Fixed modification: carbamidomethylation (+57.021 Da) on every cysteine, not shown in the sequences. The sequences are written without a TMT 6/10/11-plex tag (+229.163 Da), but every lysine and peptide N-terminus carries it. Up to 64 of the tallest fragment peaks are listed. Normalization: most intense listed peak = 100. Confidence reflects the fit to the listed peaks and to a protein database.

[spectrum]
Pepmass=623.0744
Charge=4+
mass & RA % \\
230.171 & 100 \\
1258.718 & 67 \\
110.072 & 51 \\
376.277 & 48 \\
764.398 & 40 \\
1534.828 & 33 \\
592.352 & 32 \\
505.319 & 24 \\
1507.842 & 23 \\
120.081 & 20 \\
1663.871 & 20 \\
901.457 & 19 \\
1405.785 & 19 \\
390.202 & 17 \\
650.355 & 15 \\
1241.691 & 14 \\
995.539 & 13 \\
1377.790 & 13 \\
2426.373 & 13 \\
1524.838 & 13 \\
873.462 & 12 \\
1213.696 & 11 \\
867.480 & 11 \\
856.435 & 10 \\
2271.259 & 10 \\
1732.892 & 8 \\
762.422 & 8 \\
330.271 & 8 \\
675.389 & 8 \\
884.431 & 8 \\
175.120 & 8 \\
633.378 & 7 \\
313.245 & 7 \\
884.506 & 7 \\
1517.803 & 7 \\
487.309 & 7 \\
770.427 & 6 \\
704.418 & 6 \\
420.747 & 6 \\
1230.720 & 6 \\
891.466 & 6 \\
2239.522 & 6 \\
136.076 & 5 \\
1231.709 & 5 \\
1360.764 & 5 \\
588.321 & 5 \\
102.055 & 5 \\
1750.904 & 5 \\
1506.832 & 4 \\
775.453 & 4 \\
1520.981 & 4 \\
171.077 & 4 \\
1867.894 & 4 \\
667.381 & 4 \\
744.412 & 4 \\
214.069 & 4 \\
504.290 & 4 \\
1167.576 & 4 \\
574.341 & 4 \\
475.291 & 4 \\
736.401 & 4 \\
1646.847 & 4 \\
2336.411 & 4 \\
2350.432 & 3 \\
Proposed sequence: CLFNHKFEESM[+15.9949]SEK (prob. 0.99)
Mass error: -0.6 ppm
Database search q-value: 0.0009
From protein: Golgi apparatus protein 1 (GLG1, Q92896)
Order taken from the database: L2-F3
Peak annotations: y1 376.277, y2 505.319, y3 592.352, b1 390.202, b3 650.355, b4 764.398, b5 901.457, b6 1258.718, b7 1405.785, b8 1534.828, b9 1663.871, b10 1750.904, y2-H2O 487.309, y3-H2O 574.341, y4-CH4SO 675.389, y5-CH4SO 762.422, y6-CH4SO 891.466, y8-CH4SO 1167.576, y9-CH4SO 1524.838, b5-NH3 884.431, b6-NH3 1241.691, b8-NH3 1517.803, b9-NH3 1646.847, b10-H2O 1732.892, a2 475.291, a4 736.401, a5 873.462, a6 1230.720, a7 1377.790, a8 1506.832, imm(E) 102.055, imm(H) 110.072, imm(F) 120.081, whole tag 230.171

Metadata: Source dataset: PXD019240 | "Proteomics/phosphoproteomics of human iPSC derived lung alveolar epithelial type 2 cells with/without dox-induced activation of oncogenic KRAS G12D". The sample is from Homo sapiens. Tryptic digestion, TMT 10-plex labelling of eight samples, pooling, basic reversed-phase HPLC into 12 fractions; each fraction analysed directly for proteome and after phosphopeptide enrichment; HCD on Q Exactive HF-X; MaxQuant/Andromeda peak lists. The sample: strain: iPSC line with NKX2-1 GFP and SFTPC tdTomato reporters; material: iPSC-derived alveolar epithelial type 2 cells; genotype: doxycycline-inducible KRAS G12D in AAVS1; extract: whole proteome; tmt mix: doxycycline vs vehicle. Digestion: trypsin. Acquired on Q Exactive HF-X. Charge deconvolution was applied to those fragments whose charge was readable.